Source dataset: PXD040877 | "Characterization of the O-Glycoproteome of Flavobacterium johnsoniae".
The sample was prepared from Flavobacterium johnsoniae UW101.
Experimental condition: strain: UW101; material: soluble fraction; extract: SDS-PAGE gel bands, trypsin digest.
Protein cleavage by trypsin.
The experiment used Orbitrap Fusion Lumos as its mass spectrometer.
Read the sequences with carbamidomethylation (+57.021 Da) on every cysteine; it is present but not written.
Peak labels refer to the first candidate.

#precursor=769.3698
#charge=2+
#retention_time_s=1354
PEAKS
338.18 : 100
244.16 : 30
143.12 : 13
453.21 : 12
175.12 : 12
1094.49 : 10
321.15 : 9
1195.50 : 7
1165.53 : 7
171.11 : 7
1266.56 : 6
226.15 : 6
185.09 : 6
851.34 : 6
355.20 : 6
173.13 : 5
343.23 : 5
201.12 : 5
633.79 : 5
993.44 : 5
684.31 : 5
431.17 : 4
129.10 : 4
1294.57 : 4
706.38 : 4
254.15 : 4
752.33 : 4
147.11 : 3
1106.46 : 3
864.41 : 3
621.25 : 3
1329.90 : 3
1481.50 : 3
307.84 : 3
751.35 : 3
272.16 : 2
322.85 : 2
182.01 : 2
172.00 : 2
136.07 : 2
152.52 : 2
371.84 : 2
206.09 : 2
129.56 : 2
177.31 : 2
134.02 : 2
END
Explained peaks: y1 +K = 147.11 | y2 +P = 244.16 | y3 +V = 343.23 | y7 = 864.41 | y8 +E = 993.44 | y9 +T = 1094.49 | y10 +A = 1165.53 | y11 +T = 1266.56 | y11^2+ = 633.79 | y12^2+ +T = 684.31 | b2 +GI = 171.11 | b3 +T = 272.16 | b11 = 1195.50 | b12 +V = 1294.57 | y1-H2O = 129.10 | y2-H2O = 226.15 | b3-H2O = 254.15 | b4-H2O = 355.20 | a2 = 143.12
Top candidate: GITTATEDKM[+31.9898]DVPK (0.85)
Modifications: dioxidation on M10
Chemical formula: C63H108N16O26S
Precursor mass error: -5.9 ppm
Matched intensity: 39%
Backbone bonds with an ion: 9 of 13
Order not fixed by the main ion series: G1-I2, D8-D11